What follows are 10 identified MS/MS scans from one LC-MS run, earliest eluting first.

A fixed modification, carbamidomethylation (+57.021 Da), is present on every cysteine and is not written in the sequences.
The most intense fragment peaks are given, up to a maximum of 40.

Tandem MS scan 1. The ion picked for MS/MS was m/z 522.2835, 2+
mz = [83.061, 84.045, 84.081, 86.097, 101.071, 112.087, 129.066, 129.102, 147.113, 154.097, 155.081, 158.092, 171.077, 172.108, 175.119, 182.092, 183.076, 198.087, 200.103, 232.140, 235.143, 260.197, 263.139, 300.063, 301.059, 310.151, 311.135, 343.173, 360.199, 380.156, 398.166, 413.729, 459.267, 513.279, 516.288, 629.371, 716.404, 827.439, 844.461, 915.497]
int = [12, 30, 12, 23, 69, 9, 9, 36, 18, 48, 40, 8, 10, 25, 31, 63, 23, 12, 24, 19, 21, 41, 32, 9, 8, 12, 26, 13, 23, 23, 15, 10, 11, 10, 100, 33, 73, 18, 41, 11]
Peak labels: 84.045: immonium Q-NH3; 86.097: immonium L/I; 101.071: a1; 112.087: immonium R-NH3; 158.092: y1-NH3; 172.108: a2; 175.119: y1; 182.092: b2-H2O; 183.076: b2-NH3; 200.103: b2; 232.140: y2; 310.151: b3-H2O; 311.135: b3-NH3; 343.173: y3-NH3; 360.199: y3; 398.166: b4-NH3; 413.729: y8-H2O++; 459.267: y4; 513.279: p-H2O++; 516.288: y5; 629.371: y6; 716.404: y7; 827.439: y8-NH3; 844.461: y8; 915.497: y9
Putative IDs:
1) QAQSLGVQGR [confident, 99%]

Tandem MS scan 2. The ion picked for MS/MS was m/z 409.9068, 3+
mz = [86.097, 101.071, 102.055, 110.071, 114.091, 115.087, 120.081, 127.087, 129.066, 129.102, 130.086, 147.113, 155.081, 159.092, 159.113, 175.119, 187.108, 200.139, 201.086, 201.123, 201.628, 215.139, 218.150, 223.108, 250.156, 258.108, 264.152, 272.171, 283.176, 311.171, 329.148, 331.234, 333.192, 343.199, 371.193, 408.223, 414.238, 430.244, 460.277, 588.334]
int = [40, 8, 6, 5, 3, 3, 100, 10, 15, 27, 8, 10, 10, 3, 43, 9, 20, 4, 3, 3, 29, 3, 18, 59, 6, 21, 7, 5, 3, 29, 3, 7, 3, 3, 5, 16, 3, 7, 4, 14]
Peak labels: 86.097: immonium L/I; 102.055: immonium E; 120.081: immonium F; 129.102: y1-H2O; 130.086: y1-NH3; 147.113: y1; 200.139: y2-H2O; 201.123: y2-NH3; 218.150: y2; 258.108: int(GAE); 264.152: b5++; 283.176: int(KGP); 331.234: y3; 333.192: b3; 371.193: int(IGAE); 430.244: b4; 460.277: y4; 588.334: y6
Putative IDs:
1) FKGPPIGAEIAK [confident, 99%]

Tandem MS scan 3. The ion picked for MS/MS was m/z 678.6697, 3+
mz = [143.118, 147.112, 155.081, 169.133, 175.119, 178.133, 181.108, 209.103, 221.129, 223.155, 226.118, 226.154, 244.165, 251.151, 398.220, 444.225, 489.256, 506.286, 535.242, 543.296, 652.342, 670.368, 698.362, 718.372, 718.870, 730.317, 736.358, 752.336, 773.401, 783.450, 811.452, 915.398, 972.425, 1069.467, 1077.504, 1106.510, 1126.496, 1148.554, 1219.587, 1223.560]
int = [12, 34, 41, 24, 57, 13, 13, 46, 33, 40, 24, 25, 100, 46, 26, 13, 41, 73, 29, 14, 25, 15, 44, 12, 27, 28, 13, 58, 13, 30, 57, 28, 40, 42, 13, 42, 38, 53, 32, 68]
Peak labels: 143.118: a2; 147.112: y1; 226.154: y2-H2O; 244.165: y2; 398.220: int(FLH); 535.242: y10++; 543.296: b5-H2O; 752.336: y7; 783.450: a7; 811.452: b7; 915.398: y8; 972.425: y9; 1069.467: y10; 1126.496: y11; 1223.560: y12
Putative IDs:
1) IGDKFLHPGPGYGGSCFPK [fairly confident, 90%]

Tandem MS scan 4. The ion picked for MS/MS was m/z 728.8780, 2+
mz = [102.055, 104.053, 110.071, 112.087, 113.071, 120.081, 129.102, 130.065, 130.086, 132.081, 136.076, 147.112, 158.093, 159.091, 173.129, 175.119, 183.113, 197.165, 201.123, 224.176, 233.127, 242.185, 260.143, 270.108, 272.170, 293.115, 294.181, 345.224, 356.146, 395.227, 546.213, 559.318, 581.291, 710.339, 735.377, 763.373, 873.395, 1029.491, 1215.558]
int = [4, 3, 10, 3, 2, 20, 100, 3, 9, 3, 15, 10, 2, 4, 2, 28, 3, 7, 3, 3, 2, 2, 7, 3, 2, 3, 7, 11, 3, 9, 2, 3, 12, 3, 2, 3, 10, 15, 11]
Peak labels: 102.055: immonium E; 120.081: immonium F; 129.102: y1-H2O; 130.086: y1-NH3; 136.076: immonium Y; 147.112: y1; 159.091: immonium W; 224.176: b2-H2O; 242.185: b2; 294.181: y2; 395.227: y3; 581.291: y5; 710.339: y6; 873.395: y7; 1029.491: y9; 1215.558: y10
Putative IDs:
1) KLWGVYEGETFK [confident, 99%]

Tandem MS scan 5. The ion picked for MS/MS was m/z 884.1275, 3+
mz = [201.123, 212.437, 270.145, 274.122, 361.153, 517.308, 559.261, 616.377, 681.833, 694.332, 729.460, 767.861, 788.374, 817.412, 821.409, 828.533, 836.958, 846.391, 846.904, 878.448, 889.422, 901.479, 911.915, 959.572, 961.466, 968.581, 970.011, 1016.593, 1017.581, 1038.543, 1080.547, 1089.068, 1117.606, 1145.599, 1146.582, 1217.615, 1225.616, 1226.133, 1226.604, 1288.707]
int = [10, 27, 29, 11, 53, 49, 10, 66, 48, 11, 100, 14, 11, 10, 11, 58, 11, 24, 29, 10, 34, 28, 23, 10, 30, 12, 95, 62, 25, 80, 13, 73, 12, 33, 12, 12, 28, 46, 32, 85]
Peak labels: 201.123: b2; 274.122: int(LC); 361.153: b3; 517.308: y5; 559.261: b9-NH3++; 616.377: y6; 681.833: b11++; 694.332: b6-H2O; 729.460: y7; 817.412: y22+++; 828.533: y8; 836.958: y16++; 846.391: b15++; 878.448: p-NH3+++; 901.479: y17++; 911.915: b16++; 959.572: y9; 961.466: b17++; 970.011: y18++; 1016.593: y10; 1038.543: y19++; 1080.547: y20-NH3++; 1089.068: y20++; 1145.599: y21++; 1146.582: b21++; 1225.616: y22++; 1288.707: y13
Putative IDs:
1) SLCLTHHERLDGNTGMVLVSAAIR [confident, 99%]

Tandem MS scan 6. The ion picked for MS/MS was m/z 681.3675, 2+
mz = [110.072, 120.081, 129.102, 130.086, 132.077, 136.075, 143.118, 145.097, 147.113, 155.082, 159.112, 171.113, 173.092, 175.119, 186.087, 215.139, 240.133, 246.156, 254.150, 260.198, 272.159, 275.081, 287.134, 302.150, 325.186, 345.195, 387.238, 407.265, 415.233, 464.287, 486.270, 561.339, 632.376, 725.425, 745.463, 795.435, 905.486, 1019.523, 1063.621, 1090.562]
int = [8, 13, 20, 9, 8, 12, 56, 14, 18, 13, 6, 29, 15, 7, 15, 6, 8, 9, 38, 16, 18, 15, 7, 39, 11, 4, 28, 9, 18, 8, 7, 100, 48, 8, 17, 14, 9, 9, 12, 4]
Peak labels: 120.081: immonium F; 129.102: y1-H2O; 130.086: y1-NH3; 143.118: a2; 145.097: int(TA-CO); 147.113: y1; 155.082: int(PG); 171.113: b2; 173.092: int(TA); 186.087: int(AN); 215.139: int(IT); 254.150: b3-H2O; 260.198: y2; 272.159: b3; 275.081: int(NC); 287.134: int(TAN); 302.150: int(PGF); 325.186: b4-H2O; 407.265: y3; 415.233: int(PGFI); 464.287: y4; 561.339: y5; 632.376: y6; 745.463: y7; 905.486: y8; 1019.523: y9; 1090.562: y10
Putative IDs:
1) GITANCIAPGFIK [confident, 99%]

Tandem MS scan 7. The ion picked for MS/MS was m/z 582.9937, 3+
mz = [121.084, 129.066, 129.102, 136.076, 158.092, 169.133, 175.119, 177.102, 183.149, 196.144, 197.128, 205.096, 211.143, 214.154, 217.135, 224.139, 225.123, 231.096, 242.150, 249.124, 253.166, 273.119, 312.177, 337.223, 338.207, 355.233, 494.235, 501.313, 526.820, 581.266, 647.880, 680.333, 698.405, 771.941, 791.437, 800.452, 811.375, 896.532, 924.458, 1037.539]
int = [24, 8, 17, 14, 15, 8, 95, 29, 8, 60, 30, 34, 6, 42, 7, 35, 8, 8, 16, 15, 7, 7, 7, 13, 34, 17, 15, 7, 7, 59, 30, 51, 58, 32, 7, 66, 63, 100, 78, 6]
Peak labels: 158.092: y1-NH3; 175.119: y1; 177.102: a2; 205.096: b2; 214.154: int(QI-CO); 231.096: int(TE); 242.150: int(QI); 249.124: int(FT); 501.313: y4; 526.820: y9++; 647.880: y11++; 698.405: y12++; 771.941: y13++; 791.437: y14-H2O++; 800.452: y14++; 896.532: y8
Putative IDs:
1) FGFTELRPGQIVQVR [confident, 99%]

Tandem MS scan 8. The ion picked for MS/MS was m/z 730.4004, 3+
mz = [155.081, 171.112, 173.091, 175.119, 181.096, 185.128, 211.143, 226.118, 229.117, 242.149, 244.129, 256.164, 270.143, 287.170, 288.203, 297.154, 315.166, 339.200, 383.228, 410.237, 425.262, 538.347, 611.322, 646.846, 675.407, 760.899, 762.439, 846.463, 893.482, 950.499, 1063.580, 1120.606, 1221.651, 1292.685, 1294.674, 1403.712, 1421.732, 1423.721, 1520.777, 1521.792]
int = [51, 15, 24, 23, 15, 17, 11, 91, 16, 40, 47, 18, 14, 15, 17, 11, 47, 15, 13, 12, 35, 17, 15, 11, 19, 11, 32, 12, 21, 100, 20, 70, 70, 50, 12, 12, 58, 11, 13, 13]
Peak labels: 155.081: b2-H2O; 171.112: int(GL); 173.091: b2; 175.119: y1; 185.128: int(AL); 226.118: b3-H2O; 229.117: int(VE); 242.149: int(LAG); 244.129: b3; 256.164: int(AAL); 287.170: a4; 288.203: y2; 297.154: b4-H2O; 315.166: b4; 410.237: b5-H2O; 425.262: y3; 538.347: y4; 611.322: y11++; 646.846: y12++; 675.407: y5; 760.899: y14++; 762.439: y6; 893.482: y7; 950.499: y8; 1063.580: y9; 1120.606: y10; 1221.651: y11; 1292.685: y12; 1403.712: y13-H2O; 1421.732: y13; 1520.777: y14; 1521.792: y14 13C
Putative IDs:
1) ATAALAGLVEATGLGMSHIHLR [confident, 99%]

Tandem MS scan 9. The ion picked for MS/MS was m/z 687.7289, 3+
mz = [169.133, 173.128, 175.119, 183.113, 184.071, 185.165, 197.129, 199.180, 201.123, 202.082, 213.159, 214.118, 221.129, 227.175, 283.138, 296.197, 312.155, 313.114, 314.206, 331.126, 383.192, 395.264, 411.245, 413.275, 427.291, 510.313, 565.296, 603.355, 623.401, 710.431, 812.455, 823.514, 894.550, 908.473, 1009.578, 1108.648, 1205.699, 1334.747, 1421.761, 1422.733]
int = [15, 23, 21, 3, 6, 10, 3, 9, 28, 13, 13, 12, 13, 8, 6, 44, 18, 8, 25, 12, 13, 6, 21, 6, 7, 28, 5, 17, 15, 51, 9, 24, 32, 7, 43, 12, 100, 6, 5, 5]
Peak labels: 169.133: int(PV-CO); 173.128: a2; 175.119: y1; 183.113: b2-H2O; 184.071: int(NS-H2O); 185.165: int(LV-CO); 197.129: int(PV); 199.180: int(IL-CO); 201.123: b2; 202.082: int(NS); 213.159: int(LV); 214.118: int(VN); 227.175: int(IL); 296.197: b3-H2O; 312.155: int(PVD); 313.114: int(NSE-H2O); 314.206: b3; 331.126: int(NSE); 383.192: int(PVDA); 411.245: y3; 413.275: int(SILV); 427.291: b4; 510.313: y4; 603.355: y11++; 623.401: y5; 710.431: y6; 823.514: y7; 894.550: y8; 1009.578: y9; 1108.648: y10; 1205.699: y11; 1334.747: y12; 1421.761: y13
Putative IDs:
1) LSILVNSEPVDALSIVVHR [confident, 99%]

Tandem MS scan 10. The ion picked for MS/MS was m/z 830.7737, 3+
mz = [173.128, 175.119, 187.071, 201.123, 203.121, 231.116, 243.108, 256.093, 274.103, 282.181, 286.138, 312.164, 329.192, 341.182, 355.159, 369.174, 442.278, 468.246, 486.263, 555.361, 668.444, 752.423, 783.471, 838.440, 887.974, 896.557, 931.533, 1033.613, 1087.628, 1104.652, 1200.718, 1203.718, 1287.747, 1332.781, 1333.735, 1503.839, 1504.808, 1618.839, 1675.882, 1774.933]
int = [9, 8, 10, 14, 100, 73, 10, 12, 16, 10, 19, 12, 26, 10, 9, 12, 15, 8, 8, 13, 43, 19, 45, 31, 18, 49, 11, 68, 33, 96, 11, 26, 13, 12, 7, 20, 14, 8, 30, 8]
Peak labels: 173.128: int(SL-CO); 175.119: y1; 187.071: int(GE); 201.123: int(SL); 203.121: a2; 231.116: b2; 256.093: int(GES-H2O); 274.103: int(GES); 286.138: int(VGE); 312.164: y3-NH3; 329.192: y3; 442.278: y4; 555.361: y5; 668.444: y6; 752.423: y14++; 783.471: y7; 838.440: y16++; 887.974: y17++; 896.557: y8; 1033.613: y9; 1087.628: y10-NH3; 1104.652: y10; 1203.718: y11; 1503.839: y14; 1618.839: y15; 1675.882: y16; 1774.933: y17
Putative IDs:
1) VMVGESLVGDGNEVAHIDLIIGPR [confident, 99%]

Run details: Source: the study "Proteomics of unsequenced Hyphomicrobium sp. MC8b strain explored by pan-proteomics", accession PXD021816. The sample was taken from Hyphomicrobium sp. MC8b. Experimental condition: strain: MC8b; material: cells; medium: mineral minimal medium; time: exponential phase; genome: PRJEB40967. Proteins were cut into peptides with trypsin. Instrument = Q Exactive HF.